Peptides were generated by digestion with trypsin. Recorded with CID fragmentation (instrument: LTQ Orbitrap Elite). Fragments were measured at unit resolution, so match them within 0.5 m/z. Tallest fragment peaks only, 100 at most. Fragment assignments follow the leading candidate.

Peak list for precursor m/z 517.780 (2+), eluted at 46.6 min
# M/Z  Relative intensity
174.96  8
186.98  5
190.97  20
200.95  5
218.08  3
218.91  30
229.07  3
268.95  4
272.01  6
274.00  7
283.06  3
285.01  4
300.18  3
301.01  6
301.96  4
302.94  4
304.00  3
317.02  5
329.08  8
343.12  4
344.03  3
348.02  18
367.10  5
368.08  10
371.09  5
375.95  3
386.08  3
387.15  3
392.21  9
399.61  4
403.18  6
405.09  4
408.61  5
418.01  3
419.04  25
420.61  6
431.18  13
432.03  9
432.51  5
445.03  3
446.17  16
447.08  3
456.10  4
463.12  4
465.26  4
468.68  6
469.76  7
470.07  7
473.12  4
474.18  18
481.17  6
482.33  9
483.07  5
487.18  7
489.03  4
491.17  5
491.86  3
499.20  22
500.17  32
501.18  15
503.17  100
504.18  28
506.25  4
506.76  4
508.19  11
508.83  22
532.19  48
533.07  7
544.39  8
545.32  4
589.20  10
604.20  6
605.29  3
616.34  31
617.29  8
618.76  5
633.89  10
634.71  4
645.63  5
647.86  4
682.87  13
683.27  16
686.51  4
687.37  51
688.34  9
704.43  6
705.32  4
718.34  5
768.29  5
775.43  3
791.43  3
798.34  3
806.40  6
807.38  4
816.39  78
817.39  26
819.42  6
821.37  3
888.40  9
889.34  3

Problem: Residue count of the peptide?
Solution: 10 residues long.

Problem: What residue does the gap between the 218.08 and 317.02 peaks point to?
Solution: The gap comes to 98.94. The residue that fits is valine (V), residue mass 99.07.

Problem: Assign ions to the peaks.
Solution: y2 (218.08), y3 (317.02), y4 (446.17), y5 (503.17), y6 (616.34), y7 (687.37), y8 (816.39), y9++ (482.33), b2 (218.91), b3 (348.02), b4 (419.04), b5 (532.19), b6 (589.20), b7 (718.34), b9 (888.40), y8-H2O (798.34), a2 (190.97), precursor-H2O++ (508.83), y4 isotope (447.08), y5 isotope (504.18), b5 isotope (533.07), y6 isotope (617.29), y7 isotope (688.34), b9 isotope (889.34)

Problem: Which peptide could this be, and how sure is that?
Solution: AFEALGEVAK (confidence 0.99)

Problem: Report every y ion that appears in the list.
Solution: y2, y3, y4, y5, y6, y7, y8 and y9.

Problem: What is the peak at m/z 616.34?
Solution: That peak, m/z 616.34, is y6: the last 6 residues (LGEVAK), charge 1+.